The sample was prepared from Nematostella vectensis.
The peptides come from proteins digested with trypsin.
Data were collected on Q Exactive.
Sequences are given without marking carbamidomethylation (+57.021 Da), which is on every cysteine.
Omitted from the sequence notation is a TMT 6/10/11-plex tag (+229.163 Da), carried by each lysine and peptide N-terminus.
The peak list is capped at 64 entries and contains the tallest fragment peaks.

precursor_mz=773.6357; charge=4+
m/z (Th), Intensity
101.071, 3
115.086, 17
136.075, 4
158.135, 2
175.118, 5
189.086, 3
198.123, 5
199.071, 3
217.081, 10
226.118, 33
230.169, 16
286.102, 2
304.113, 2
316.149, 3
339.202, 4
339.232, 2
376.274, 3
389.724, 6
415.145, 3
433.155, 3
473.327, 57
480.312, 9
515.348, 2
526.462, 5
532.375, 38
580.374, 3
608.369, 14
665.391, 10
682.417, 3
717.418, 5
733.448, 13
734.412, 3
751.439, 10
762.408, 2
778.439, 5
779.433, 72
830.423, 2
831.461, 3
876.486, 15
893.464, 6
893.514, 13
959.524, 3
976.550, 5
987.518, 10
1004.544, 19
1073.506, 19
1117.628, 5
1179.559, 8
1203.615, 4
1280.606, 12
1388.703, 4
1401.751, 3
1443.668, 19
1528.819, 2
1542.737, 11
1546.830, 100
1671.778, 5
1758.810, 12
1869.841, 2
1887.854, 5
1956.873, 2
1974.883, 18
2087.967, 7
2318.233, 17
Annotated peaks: Q immonium (101.071), Y immonium (136.075), y1+ (175.118), int. SE-CO (189.086), int. PQ-CO (198.123), int. SE-H2O (199.071), int. SE (217.081), int. PQ (226.118), cleaved tag (230.169), int. SES-H2O (286.102), int. SES (304.113), int. SEV (316.149), int. PQI (339.202), a1+ (339.232), y4++ (389.724), int. SESE (433.155), b2+ (480.312), y2-NH3+ (515.348), y2+ (532.375), a3+ (580.374), b3+ (608.369), b4+ (665.391), a5+ (751.439), b5-NH3+ (762.408), y4+ (778.439), b5+ (779.433), b6+ (876.486), y5+ (893.464), a7+ (976.550), b7-NH3+ (987.518), b7+ (1004.544), b8+ (1117.628), y8+ (1179.559), y9+ (1280.606), y10+ (1443.668), y11+ (1542.737), y12+ (1671.778), y13+ (1758.810), y14-H2O+ (1869.841), y14+ (1887.854), y15-H2O+ (1956.873), y15+ (1974.883), y16+ (2087.967)
Best candidate: HLQGNPQISESEVYTGNDDMDKR, probability 99%
Elemental formula: C124[13C]8H209N35[15N]2O46S
Calculated mass: 3090.5082 Da
Explained intensity: 60%
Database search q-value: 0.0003
Protein match: Uncharacterized protein (NEMVEDRAFT_v1g248334, A7T0D2)
Position in protein: 172-194
Protein's organism: Nematostella vectensis
Observed mass: 3090.514 Da